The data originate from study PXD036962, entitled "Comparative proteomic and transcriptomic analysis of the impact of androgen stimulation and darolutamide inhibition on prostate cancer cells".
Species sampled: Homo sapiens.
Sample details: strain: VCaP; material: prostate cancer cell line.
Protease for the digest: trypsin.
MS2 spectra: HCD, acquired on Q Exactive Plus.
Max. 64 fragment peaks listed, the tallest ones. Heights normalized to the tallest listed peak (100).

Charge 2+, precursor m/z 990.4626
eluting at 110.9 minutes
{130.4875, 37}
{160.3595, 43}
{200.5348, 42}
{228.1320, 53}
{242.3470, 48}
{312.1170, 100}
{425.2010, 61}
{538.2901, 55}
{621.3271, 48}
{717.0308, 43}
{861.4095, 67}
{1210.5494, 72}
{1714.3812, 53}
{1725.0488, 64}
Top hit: (fo)-GPELLTMW(ox)FGESEANVR
Match confidence: 35%
Not ruled out: other (confidence 65%)
Neutral mass: 1978.911 Da
Peak assignments:
* 861.4095 = y8
* 1210.5494 = y10 +W(ox)F
* 312.1170 = b3 +(fo)-GPE
* 425.2010 = b4 +L
* 538.2901 = b5 +L
* 621.3271 = b6-H2O